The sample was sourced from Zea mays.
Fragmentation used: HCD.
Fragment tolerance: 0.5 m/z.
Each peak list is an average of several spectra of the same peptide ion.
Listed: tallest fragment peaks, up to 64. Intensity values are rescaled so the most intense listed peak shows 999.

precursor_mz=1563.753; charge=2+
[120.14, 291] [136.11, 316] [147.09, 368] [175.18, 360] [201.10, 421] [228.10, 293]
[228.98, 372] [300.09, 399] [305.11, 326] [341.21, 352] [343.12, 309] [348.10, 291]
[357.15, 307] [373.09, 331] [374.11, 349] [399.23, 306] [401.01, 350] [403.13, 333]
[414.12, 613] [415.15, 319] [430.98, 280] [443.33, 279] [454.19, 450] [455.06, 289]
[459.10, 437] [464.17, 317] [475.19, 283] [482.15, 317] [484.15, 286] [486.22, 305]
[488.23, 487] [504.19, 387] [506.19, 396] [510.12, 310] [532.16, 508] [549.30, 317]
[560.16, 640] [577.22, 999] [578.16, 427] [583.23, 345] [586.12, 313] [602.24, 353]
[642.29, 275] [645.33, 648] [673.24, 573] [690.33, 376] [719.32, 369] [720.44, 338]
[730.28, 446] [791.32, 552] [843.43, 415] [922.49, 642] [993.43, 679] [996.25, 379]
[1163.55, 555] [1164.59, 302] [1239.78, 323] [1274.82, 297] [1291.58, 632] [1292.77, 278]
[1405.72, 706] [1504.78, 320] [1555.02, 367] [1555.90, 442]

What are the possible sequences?
ADLNYIGLDGEIGC[+57.0215]MVNGAGLAMATMDIIK
ID confidence: 0.99

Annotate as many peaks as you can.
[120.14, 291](?) [136.11, 316](imm Y) [147.09, 368](y1) [175.18, 360](?) [201.10, 421](?) [228.10, 293](?)
[228.98, 372](?) [300.09, 399](b3) [305.11, 326](?) [341.21, 352](?) [343.12, 309](?) [348.10, 291](?)
[357.15, 307](?) [373.09, 331](y3) [374.11, 349](?) [399.23, 306](?) [401.01, 350](?) [403.13, 333](?)
[414.12, 613](b4) [415.15, 319](?) [430.98, 280](?) [443.33, 279](?) [454.19, 450](?) [455.06, 289](?)
[459.10, 437](?) [464.17, 317](?) [475.19, 283](?) [482.15, 317](?) [484.15, 286](?) [486.22, 305](?)
[488.23, 487](y4) [504.19, 387](?) [506.19, 396](?) [510.12, 310](?) [532.16, 508](?) [549.30, 317](?)
[560.16, 640](b5-NH3) [577.22, 999](b5) [578.16, 427](b5 isotope) [583.23, 345](?) [586.12, 313](?) [602.24, 353](?)
[642.29, 275](?) [645.33, 648](?) [673.24, 573](b6-NH3) [690.33, 376](b6) [719.32, 369](a7) [720.44, 338](?)
[730.28, 446](b7-NH3) [791.32, 552](y7) [843.43, 415](?) [922.49, 642](y8) [993.43, 679](y9) [996.25, 379](?)
[1163.55, 555](y11) [1164.59, 302](y11 isotope) [1239.78, 323](?) [1274.82, 297](?) [1291.58, 632](y13) [1292.77, 278](y13 isotope)
[1405.72, 706](y14) [1504.78, 320](y15) [1555.02, 367](precursor-H2O 2+) [1555.90, 442](?)

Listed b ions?
b3, b4, b5 and b6.

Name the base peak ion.
The signal at m/z 577.22 is annotated b5: the first 5 residues (ADLNY), charge 1+.

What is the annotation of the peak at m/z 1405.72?
For m/z 1405.72, the assignment is y14: the last 14 residues (NGAGLAMATMDIIK), charge 1+.